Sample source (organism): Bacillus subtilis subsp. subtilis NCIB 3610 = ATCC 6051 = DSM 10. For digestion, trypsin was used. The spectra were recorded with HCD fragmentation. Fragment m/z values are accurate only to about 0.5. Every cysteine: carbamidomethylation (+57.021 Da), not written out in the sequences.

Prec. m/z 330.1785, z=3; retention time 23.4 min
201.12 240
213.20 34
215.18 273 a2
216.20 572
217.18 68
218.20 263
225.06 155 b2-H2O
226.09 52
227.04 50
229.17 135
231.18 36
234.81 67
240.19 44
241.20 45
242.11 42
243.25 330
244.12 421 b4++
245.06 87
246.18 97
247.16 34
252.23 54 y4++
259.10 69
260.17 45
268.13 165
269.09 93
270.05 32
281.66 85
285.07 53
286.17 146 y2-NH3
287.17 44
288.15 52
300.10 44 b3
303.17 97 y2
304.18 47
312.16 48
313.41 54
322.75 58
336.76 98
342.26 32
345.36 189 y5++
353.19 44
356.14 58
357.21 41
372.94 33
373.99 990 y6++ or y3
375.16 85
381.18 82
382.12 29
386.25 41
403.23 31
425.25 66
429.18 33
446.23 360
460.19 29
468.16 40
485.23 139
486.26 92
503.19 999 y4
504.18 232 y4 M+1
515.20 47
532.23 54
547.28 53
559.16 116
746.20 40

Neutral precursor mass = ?
987.514 Da, found by subtracting 1.00728 from the m/z and multiplying the difference by 3.

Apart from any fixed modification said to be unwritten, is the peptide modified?
No, none.

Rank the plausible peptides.
1. ELGWEAKR: 99%

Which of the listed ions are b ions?
b3 and b4.

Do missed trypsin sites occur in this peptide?
1, located after K7.

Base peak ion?
The peak at m/z 503.19 comes from y4, that is, the last 4 residues (EAKR), charge 1+.